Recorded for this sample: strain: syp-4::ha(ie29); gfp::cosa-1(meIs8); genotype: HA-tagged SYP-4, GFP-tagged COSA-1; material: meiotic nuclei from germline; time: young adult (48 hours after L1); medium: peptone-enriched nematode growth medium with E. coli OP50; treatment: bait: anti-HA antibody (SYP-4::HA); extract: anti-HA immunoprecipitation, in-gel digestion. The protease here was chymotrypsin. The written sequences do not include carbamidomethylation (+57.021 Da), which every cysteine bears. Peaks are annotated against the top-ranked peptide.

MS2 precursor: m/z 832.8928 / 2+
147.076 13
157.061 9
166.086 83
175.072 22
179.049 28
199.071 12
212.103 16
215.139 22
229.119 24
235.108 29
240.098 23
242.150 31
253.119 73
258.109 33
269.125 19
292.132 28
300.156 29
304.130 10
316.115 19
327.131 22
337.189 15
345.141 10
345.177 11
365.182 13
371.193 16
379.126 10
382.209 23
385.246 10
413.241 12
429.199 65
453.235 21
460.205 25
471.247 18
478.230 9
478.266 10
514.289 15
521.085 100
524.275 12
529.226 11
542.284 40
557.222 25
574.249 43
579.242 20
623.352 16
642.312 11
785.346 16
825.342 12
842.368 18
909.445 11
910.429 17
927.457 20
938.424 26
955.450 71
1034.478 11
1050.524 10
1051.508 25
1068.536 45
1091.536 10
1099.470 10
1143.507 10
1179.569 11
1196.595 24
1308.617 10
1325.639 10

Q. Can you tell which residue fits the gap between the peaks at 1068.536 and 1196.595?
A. The difference is 128.059, which corresponds to glutamine (Q), residue mass 128.059.

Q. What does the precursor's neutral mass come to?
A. Neutral mass: 1663.771 Da; formula: (m/z − 1.00728) × 2.

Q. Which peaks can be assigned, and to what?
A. int SS-CO at 147.076, int SS-H2O at 157.061, y1 at 166.086, int SS at 175.072, int NP at 212.103, y2-H2O at 235.108, int QE-H2O at 240.098, int LQ at 242.150, y2 at 253.119, int QE at 258.109, int PNG at 269.125, int DNP at 327.131, int QES at 345.141, b3 at 345.177, int LQE at 371.193, int PNGL at 382.209, b4 at 460.205, b9(2+) at 478.230, b5-NH3 at 557.222, b5 at 574.249, y5-H2O at 579.242, int PNGLLQ at 623.352, b7 at 785.346, b8-NH3 at 825.342, b8 at 842.368, a9 at 927.457, b9-NH3 at 938.424, b9 at 955.450, b10-H2O at 1050.524, b10-NH3 at 1051.508, b10 at 1068.536, y10 at 1091.536, b11-NH3 at 1179.569, b11 at 1196.595, b12-NH3 at 1308.617, b12 at 1325.639

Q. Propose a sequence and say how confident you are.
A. SKEDNPNGLLQESSF
Reliability: 99%
Other candidates: nothing close

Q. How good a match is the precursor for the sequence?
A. The calculated m/z comes out at 832.8917, for an error of +1.3 ppm.

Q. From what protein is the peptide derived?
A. KRR1 small subunit processome component (krr-1, O16311), residues 51 to 65.

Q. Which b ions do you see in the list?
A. b3, b4, b5, b7, b8, b9, b10, b11 and b12.